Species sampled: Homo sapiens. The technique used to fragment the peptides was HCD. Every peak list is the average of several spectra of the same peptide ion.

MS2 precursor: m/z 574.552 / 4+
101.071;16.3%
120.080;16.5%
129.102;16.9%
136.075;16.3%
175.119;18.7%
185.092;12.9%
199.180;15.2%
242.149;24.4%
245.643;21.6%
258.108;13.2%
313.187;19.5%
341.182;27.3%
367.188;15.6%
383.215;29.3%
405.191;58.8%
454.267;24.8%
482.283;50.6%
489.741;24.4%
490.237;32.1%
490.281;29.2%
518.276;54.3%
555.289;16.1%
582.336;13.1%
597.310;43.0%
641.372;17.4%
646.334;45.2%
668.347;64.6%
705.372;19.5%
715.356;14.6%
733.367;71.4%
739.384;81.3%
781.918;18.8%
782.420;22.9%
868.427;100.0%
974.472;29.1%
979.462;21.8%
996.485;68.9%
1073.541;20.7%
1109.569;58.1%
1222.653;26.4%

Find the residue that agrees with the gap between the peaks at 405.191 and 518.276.
The distance between the peaks is 113.085, which fits the residue mass of leucine or isoleucine (L/I), 113.084.

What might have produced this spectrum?
RTM(+15.99)IQSPSGVILQEAADVHAR
Confidence in the match: almost certain

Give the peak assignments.
868.427 y8; 739.384 y7; 733.367 b6; 996.485 y9; 668.347 y6; 405.191 b3; 1109.569 y10; 518.276 b4; 482.283 y4; 646.334 b5; 597.310 y5; 490.237 y9-NH3 2+; 383.215 y3; 490.281 a4; 974.472 b9; 341.182 int. PSGV; 1222.653 y11; 454.267 int. PSGVI; 242.149 int. IQ; 489.741 y9-H2O 2+; 782.420 y15 2+ iso1; 979.462 y9-NH3; 1073.541 b10; 705.372 a6; 781.918 y15 2+; 175.119 y1; 101.071 Q immonium; 555.289 y10 2+; 367.188 b6 2+; 715.356 b6-H2O; 258.108 int. QE; 582.336 b5-CH4SO; 185.092 int. SP

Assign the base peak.
That's y8 at m/z 868.427, in other words the last 8 residues (EAADVHAR), charge 1+.